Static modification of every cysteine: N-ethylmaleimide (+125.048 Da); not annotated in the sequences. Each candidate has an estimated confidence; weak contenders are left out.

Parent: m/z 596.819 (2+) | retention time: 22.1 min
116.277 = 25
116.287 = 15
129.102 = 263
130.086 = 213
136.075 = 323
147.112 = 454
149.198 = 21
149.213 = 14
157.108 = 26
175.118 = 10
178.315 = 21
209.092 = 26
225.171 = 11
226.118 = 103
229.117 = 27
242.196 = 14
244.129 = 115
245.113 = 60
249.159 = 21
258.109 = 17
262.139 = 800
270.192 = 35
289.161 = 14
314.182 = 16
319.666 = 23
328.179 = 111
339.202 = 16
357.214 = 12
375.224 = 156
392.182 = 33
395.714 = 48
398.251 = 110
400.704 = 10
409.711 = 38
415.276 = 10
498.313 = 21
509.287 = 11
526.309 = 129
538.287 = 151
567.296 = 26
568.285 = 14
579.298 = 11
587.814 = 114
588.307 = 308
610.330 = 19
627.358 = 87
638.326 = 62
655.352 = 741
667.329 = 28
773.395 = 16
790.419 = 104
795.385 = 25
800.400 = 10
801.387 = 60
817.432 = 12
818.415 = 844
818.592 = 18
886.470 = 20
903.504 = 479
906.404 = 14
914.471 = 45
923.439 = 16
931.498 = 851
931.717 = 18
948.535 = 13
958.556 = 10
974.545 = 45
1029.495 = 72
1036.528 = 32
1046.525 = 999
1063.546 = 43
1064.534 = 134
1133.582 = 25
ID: RIQQEYIDK (99%)
Modified residues: none
Chemical formula: C52H85N15O17
Calculated mass: 1191.6248 Da
Bond coverage: 8 of 8
Neutral mass: 1191.623 Da
Order not shown by the fragments: none
Assignments: 1046.525 b8, 931.498 b7, 818.415 b6, 262.139 y2, 655.352 b5, 903.504 a7, 147.112 y1, 136.075 Imm-Y, 588.307 parent-NH3++, 129.102 y1-H2O, 130.086 y1-NH3, 375.224 y3, 538.287 y4, 526.309 b4, 244.129 y2-H2O, 587.814 parent-H2O++, 328.179 b5++, 398.251 b3, 790.419 a6, 627.358 a5, 1029.495 b8-NH3, 638.326 b5-NH3, 801.387 b6-NH3, 245.113 y2-NH3, 914.471 b7-NH3, 409.711 b6++, 270.192 b2, 392.182 internal-YID, 1036.528 y8, 667.329 y5, 229.117 internal-ID, 795.385 y6, 319.666 b5-NH3++, 498.313 a4, 258.109 internal-QE, 923.439 y7, 242.196 a2, 357.214 y3-H2O, 509.287 b4-NH3, 800.400 b6-H2O, 400.704 b6-H2O++

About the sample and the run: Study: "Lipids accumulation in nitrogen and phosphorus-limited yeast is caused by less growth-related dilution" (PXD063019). Species in the dataset: Yarrowia lipolytica and Rhodotorula toruloides. Experimental condition: strain: IFO0880; material: cells; method: label-free data-dependent acquisition, Orbitrap Fusion Lumos. Protein digestion was performed with trypsin. Note that fragmentation was by HCD.